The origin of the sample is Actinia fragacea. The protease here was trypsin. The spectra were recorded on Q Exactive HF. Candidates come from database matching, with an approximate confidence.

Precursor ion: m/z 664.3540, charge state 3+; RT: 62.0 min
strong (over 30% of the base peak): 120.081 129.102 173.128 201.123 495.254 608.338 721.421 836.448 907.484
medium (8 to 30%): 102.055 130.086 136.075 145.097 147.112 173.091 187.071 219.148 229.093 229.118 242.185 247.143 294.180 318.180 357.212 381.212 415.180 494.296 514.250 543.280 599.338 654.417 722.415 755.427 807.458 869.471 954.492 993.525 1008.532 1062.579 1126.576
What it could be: {"LKDLEGVNNTADLLNSFK": "almost certain"}
Modified residues: none
Chemical formula: C87H143N23O30
Calculated monoisotopic mass: 1990.0371 Da
Error: +1.5 ppm
Bond coverage: 14 of 17
Peak identities: 147.112: y1 | 294.180: y2 | 381.212: y3 | 495.254: y4 | 608.338: y5 | 721.421: y6 | 836.448: y7 | 907.484: y8 | 1008.532: y9 | 242.185: b2 | 357.212: b3 | 599.338: b5 | 755.427: b7 | 869.471: b8 | 129.102: y1-H2O | 130.086: y1-NH3 | 145.097: TA-CO internal | 173.091: TA internal | 187.071: EG internal | 201.123: DL-CO internal | 229.093: NN internal | 229.118: DL internal | 415.180: DLEG internal | 102.055: E immonium | 120.081: F immonium